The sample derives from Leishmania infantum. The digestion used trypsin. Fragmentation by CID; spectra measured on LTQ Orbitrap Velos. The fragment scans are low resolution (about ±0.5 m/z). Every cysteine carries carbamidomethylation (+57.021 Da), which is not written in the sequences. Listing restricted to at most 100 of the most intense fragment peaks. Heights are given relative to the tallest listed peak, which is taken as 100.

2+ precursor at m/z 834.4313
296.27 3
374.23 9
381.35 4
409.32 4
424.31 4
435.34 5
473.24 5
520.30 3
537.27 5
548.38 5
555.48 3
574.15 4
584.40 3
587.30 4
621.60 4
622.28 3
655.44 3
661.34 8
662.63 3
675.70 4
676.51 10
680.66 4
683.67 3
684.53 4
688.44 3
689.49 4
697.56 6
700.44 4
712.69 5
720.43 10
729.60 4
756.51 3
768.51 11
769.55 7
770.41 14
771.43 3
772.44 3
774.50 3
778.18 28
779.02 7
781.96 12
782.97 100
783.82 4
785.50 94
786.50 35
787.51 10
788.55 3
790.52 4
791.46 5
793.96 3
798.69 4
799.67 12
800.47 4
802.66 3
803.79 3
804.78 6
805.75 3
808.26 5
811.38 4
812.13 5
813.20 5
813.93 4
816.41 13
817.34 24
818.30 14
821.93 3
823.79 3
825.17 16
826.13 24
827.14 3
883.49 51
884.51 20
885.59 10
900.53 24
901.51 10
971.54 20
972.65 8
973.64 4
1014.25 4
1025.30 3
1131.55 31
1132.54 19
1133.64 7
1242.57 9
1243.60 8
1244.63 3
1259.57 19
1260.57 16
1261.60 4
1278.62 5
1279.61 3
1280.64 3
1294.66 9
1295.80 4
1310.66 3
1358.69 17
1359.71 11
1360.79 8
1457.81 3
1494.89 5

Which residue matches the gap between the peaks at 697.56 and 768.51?
The gap comes to 70.95. The residue that fits is alanine (A), residue mass 71.04.

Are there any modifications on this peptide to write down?
No reportable modification.

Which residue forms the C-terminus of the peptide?
R, that is, arginine.

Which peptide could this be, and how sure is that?
IPVVQCADPTNVAQR
Assignment confidence: very strong

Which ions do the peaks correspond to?
y3 374.23 | y4 473.24 | y5 587.30 | y6 688.44 | y7 785.50 | y8 900.53 | y9 971.54 | y10 1131.55 | y11 1259.57 | y12 1358.69 | y13 1457.81 | y14 2+ 778.18 | b4 409.32 | b6 697.56 | b7 768.51 | b8 883.49 | b12 1294.66 | y11-NH3 1242.57 | y13-H2O 2+ 720.43 | b5-NH3 520.30 | a4 381.35 | b7 13C 769.55 | y7 13C 786.50 | b8 13C 884.51 | y8 13C 901.51 | y9 13C 972.65 | y10 13C 1132.54 | y11-NH3 13C 1243.60 | y11 13C 1260.57 | b12 13C 1295.80 | y12 13C 1359.71

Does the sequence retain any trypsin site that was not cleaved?
It has none.

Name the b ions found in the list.
b4, b6, b7, b8 and b12.

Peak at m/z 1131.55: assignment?
Ion: y10. m/z: 1131.55. Corresponds to the last 10 residues (CADPTNVAQR), charge 1+.

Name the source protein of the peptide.
Serine/threonine-protein phosphatase (LINF_050005900, A0A6L0WS74), residues 486 to 500.